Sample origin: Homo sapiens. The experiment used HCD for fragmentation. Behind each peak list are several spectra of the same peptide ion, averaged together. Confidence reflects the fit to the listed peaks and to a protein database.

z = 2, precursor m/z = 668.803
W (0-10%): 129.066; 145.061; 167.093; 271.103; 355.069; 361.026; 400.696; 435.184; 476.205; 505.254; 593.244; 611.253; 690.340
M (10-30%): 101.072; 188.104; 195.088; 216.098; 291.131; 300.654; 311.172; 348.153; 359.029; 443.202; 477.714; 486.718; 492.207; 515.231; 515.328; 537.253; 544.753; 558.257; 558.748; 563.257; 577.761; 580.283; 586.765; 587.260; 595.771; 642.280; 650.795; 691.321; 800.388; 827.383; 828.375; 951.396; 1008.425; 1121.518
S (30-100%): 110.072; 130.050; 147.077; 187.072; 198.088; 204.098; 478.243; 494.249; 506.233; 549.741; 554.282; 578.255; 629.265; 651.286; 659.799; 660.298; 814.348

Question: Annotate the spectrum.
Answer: 147.077 [y1]; 204.098 [y2]; 291.131 [y3]; 348.153 [y4]; 435.184 [y5]; 492.207 [y6]; 629.265 [y7]; 814.348 [y9]; 951.396 [y10]; 476.205 [y10^2]; 1008.425 [y11]; 1121.518 [y12]; 216.098 [b2]; 580.283 [b6]; 595.771 [b13^2]; 129.066 [y1-18]; 130.050 [y1-17]; 187.072 [y2-17]; 611.253 [y7-18]; 198.088 [b2-18]; 311.172 [b3-18]; 505.254 [b5-18]; 506.233 [b5-17]; 563.257 [b6-17]; 690.340 [b7-18]; 691.321 [b7-17]; 828.375 [b8-17]; 443.202 [b9-17^2]; 486.718 [b10-17^2]; 515.231 [b11-17^2]; 558.257 [b12-18^2]; 558.748 [b12-17^2]; 586.765 [b13-18^2]; 587.260 [b13-17^2]; 101.072 [a1]; 188.104 [a2]; 659.799 [parent-18^2]; 660.298 [parent-17^2]; 145.061 [int(GS)]; 167.093 [int(GH-28)]; 195.088 [int(GH)]; 110.072 [imm H]

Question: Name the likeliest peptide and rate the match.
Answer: QSLGHGQHGSGSGQ
Confidence: 0.99

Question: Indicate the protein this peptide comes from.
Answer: Hornerin (HRNR, Q86YZ3), residues 992 to 1005.

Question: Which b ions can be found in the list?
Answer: b2, b6 and b13.